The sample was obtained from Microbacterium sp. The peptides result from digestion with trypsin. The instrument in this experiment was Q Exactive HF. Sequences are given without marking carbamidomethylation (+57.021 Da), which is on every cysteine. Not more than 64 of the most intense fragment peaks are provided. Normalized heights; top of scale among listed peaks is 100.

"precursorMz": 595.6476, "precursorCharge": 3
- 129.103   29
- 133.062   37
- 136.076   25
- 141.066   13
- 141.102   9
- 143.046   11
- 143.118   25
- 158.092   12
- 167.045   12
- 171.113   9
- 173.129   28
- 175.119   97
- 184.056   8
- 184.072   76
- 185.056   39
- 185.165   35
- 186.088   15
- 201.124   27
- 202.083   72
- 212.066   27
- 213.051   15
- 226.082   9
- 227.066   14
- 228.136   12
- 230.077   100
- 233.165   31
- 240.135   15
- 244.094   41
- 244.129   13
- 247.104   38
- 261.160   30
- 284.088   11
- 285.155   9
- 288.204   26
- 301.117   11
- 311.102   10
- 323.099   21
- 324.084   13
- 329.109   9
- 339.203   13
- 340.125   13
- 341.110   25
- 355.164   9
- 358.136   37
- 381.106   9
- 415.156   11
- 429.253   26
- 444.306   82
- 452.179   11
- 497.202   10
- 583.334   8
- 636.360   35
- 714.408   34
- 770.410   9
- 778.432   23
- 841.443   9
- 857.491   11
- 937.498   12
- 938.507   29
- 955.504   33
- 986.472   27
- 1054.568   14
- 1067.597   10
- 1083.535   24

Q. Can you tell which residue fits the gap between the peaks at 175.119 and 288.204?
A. Subtraction gives 113.085, which matches the residue mass of leucine or isoleucine (L/I) (113.084).

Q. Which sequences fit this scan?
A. NDQGVSLVDQAVDRLR
How sure: confident, 99%

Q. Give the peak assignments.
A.
| m/z | ion |
|---|---|
| 143.12 | int(AV-CO) |
| 158.09 | y1-NH3 |
| 171.11 | int(AV) |
| 173.13 | int(SL-CO) |
| 175.12 | y1 |
| 186.09 | int(QG) |
| 201.12 | int(SL) |
| 202.08 | a2 |
| 212.07 | b2-H2O |
| 213.05 | b2-NH3 |
| 230.08 | b2 |
| 244.09 | int(DQ) |
| 244.13 | int(GVS) |
| 285.16 | int(QGV) |
| 288.20 | y2 |
| 301.12 | int(DQG) |
| 340.13 | b3-H2O |
| 341.11 | b3-NH3 |
| 358.14 | b3 |
| 415.16 | b4 |
| 429.25 | y7²⁺ |
| 444.31 | y3 |
| 497.20 | b5-NH3 |
| 636.36 | y11²⁺ |
| 714.41 | y13²⁺ |
| 778.43 | y14²⁺ |
| 857.49 | y7 |
| 955.50 | y8-NH3 |
| 1054.57 | y9-NH3 |

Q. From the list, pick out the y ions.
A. y1, y2, y3, y7, y11, y13 and y14.

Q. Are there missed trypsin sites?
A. 1, C-terminal to R14.